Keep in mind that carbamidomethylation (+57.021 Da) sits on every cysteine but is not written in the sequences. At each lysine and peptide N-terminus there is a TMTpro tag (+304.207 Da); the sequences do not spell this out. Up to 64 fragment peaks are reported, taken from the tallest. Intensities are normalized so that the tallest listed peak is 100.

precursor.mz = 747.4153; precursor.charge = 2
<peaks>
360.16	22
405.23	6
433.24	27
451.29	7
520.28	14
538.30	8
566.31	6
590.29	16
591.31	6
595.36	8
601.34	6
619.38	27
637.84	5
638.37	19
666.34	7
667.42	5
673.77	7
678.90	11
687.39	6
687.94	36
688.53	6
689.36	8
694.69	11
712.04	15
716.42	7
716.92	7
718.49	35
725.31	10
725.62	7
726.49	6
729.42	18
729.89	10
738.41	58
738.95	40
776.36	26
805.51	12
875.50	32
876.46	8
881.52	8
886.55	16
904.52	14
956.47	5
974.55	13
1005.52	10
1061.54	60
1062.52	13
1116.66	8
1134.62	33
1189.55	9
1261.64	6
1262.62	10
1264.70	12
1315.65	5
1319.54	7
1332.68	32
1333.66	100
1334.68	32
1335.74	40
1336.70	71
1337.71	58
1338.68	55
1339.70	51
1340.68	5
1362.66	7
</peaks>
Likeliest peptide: QSVVSVTEQGR 0.99
Mods: only the fixed ones
Formula: C56[13C]7H109N17[15N]2O22
Theoretical neutral mass: 1492.8170 Da
Matched intensity: 39%
Cleavages seen: 9 of 10
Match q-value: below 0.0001
From protein: Transcriptional regulator, MarR family (KY5_0342c, A0A291Q0U7)
Protein's organism: Streptomyces formicae
Precursor neutral mass: 1492.816 Da
Residues whose order the peaks leave open: G10-R11
Peak annotations: y(3) = 360.16, a(1) = 405.23, b(1) = 433.24, b(2) = 520.28, y(5) = 590.29, b(3)-H2O = 601.34, b(3) = 619.38, y(6) = 689.36, b(4) = 718.49, precursor-H2O 2+ = 738.41, y(7) = 776.36, b(5) = 805.51, y(8) = 875.50, y(8) iso1 = 876.46, b(6)-H2O = 886.55, b(6) = 904.52, y(9)-H2O = 956.47, y(9) = 974.55, b(7) = 1005.52, y(10) = 1061.54, y(10) iso1 = 1062.52, b(8)-H2O = 1116.66, b(8) = 1134.62, b(9) = 1262.62

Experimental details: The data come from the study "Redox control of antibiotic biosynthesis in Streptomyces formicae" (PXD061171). The material is from Streptomyces formicae. Sample conditions: material: whole-cell biomass; medium: SFM agar; time: 5 days growth. The proteins were cleaved with trypsin. How were the spectra acquired? On Orbitrap Eclipse, using CID. Fragment tolerance: 0.5 m/z.